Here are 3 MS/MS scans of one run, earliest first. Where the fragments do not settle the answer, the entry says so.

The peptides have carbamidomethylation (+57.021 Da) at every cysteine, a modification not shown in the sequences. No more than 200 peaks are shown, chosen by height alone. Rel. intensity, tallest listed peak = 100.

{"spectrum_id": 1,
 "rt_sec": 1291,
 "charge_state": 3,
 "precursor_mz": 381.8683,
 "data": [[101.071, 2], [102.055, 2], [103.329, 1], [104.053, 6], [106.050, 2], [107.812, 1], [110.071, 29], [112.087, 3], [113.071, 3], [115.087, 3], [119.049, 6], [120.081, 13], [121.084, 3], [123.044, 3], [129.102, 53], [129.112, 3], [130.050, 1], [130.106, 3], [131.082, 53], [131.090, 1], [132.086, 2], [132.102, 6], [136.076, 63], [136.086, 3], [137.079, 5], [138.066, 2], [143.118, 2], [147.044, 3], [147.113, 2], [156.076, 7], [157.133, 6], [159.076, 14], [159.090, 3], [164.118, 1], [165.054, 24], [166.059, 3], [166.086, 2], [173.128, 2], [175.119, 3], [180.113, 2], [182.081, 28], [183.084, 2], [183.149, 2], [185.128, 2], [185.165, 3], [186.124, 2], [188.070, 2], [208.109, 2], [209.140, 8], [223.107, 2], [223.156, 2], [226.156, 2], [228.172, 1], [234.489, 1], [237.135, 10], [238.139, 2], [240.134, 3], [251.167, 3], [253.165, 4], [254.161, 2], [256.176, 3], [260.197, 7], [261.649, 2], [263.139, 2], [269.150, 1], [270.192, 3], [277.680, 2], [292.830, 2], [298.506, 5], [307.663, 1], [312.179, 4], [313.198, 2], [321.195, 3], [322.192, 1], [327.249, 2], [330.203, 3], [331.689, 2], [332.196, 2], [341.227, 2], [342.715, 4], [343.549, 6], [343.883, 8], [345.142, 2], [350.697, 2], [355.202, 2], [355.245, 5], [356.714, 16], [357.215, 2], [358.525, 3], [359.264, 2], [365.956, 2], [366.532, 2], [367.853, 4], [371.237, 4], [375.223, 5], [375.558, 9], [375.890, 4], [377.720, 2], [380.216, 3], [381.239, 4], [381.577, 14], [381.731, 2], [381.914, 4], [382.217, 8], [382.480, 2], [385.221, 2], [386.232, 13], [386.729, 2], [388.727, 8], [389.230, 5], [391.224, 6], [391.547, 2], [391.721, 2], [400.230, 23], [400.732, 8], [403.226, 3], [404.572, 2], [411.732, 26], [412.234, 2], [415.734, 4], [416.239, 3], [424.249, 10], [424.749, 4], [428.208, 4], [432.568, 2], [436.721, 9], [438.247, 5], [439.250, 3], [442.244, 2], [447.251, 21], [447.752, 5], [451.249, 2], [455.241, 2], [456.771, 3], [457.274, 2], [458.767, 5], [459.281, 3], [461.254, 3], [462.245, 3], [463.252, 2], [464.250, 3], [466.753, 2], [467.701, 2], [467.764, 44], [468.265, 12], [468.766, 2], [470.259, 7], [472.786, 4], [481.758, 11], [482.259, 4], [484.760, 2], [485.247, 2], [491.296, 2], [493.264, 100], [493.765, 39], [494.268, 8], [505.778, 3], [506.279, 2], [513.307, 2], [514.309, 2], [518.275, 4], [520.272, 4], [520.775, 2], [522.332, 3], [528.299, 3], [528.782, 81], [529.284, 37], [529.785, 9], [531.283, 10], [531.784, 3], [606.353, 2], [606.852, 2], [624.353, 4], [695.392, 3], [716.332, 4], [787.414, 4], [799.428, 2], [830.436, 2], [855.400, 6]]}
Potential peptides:
#1 SAIRQRSYY	secure
Formula: C50H78N16O15
Protein: Protein SCAI (SCAI, Q8N9R8)
Annotated peaks:
101.071  imm Q
112.087  imm R-17
129.112  imm R
131.082  a2
132.086  a2 M+1
136.076  imm Y
137.079  imm Y M+1
157.133  internal AI-28
159.076  b2
182.081  y1
183.084  y1 M+1
185.128  internal AI
270.192  internal IR
341.227  internal AIR
345.142  y2
356.714  b6^2
357.215  b6^2 M+1
391.224  b7-18^2
400.230  b7^2
400.732  b7^2 M+1
428.208  y6-17^2
436.721  y6^2
481.758  b8^2
482.259  b8^2 M+1
493.264  y7^2
493.765  y7^2 M+1
494.268  y7^2 M+2
520.272  y8-17^2
520.775  y8-17^2 M+1
528.299  internal RQRS
528.782  y8^2
529.284  y8^2 M+1
529.785  y8^2 M+2
695.392  b6-17
716.332  y5

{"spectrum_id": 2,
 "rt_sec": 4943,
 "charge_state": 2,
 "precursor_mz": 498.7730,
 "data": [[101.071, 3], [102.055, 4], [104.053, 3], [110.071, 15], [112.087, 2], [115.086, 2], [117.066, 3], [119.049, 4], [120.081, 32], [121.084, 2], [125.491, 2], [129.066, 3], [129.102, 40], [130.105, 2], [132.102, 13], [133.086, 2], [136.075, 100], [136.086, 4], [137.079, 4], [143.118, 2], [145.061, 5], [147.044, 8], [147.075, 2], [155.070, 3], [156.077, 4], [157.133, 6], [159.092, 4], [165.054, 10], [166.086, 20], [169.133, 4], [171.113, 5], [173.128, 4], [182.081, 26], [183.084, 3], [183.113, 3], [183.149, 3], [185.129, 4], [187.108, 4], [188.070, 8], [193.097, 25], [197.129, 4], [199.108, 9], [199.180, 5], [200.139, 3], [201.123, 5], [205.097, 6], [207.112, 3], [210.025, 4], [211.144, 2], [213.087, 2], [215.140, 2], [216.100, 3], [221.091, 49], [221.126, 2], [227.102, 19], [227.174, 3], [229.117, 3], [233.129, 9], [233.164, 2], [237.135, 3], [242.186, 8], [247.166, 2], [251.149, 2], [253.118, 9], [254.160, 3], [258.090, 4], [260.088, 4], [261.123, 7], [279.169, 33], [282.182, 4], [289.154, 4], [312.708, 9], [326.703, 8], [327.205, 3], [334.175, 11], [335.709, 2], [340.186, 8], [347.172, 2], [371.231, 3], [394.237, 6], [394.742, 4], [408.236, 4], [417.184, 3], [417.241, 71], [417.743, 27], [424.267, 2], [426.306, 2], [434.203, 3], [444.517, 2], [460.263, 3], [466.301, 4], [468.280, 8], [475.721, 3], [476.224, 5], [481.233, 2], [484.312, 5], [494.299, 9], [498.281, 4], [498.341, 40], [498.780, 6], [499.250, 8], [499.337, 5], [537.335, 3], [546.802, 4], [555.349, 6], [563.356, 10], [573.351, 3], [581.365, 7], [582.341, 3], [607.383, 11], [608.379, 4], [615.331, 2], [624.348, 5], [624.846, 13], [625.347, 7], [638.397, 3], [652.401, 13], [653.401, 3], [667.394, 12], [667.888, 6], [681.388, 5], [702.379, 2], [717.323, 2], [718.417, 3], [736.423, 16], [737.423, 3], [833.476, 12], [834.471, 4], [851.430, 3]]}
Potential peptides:
#1 YPELKLAY	probable
Formula: C49H73N9O13
Annotated peaks:
102.055  imm E
136.075  imm Y
137.079  imm Y M+1
182.081  y1
183.084  y1 M+1
233.129  a2
253.118  y2
261.123  b2
340.186  internal PEL
371.231  internal ELK
408.236  b7^2
417.241  y7^2
417.743  y7^2 M+1
426.306  internal LKLA
468.280  internal PELK
484.312  internal ELKL
494.299  y4
581.365  internal PELKL
607.383  y5
652.401  internal PELKLA
653.401  internal PELKLA M+1
718.417  y6-18
736.423  y6
737.423  y6 M+1
833.476  y7

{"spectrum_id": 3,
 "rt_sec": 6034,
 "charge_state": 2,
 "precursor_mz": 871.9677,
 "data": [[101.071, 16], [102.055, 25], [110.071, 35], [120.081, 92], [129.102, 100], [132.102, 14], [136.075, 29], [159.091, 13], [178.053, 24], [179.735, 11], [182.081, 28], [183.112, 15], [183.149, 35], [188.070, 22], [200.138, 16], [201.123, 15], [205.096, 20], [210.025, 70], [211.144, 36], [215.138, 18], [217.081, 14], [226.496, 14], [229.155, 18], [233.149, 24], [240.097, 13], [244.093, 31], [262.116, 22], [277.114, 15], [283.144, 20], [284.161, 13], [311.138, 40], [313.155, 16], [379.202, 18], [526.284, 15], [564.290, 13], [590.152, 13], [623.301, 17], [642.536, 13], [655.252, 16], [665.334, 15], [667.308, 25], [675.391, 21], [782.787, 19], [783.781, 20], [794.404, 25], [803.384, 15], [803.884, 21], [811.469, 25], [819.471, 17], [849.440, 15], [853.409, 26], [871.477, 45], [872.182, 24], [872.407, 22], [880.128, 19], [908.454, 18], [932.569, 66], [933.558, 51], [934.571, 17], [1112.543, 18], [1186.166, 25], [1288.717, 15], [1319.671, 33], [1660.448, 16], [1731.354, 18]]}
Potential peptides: no peptide assigned

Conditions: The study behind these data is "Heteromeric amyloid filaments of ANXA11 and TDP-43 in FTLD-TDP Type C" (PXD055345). The sample was prepared from Homo sapiens. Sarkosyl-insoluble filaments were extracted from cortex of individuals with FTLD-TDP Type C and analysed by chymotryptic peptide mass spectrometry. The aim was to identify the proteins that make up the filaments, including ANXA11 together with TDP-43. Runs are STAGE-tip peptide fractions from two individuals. Sample details: material: prefrontal cortex, sarkosyl-insoluble filament extract; clinical group: FTLD-TDP type C; extract: sarkosyl-insoluble, chymotrypsin digest; fraction: 4. The peptides come from proteins digested with chymotrypsin. Instrument used: Q Exactive Plus. Fragmentation used: HCD.